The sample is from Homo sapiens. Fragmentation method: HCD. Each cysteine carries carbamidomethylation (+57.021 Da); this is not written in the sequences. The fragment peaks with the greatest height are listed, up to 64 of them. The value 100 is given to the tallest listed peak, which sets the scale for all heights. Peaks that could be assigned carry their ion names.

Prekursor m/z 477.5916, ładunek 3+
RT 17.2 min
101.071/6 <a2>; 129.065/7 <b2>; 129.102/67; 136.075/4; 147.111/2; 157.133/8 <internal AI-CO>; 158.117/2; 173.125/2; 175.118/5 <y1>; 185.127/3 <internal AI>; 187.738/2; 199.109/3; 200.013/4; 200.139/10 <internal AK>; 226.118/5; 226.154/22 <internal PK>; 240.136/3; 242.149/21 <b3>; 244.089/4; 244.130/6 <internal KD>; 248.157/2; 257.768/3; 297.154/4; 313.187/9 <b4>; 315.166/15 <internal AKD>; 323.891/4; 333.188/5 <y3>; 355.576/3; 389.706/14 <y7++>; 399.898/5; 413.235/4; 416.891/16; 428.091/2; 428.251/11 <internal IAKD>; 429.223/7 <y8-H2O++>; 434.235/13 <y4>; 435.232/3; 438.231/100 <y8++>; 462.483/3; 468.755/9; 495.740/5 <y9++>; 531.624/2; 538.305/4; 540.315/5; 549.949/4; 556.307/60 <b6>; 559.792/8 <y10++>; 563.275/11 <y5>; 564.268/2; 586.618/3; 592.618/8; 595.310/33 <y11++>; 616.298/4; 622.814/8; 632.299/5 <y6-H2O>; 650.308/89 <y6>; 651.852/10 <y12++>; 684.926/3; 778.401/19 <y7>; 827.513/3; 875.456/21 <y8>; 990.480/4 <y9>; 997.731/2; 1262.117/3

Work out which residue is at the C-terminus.
Arginine [R].

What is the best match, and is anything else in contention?
GAIAKDPKSETGTR (prob. 99%)

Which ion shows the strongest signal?
Ion y8++ is the peak at m/z 438.231: the last 8 residues (PKSETGTR), charge 2+.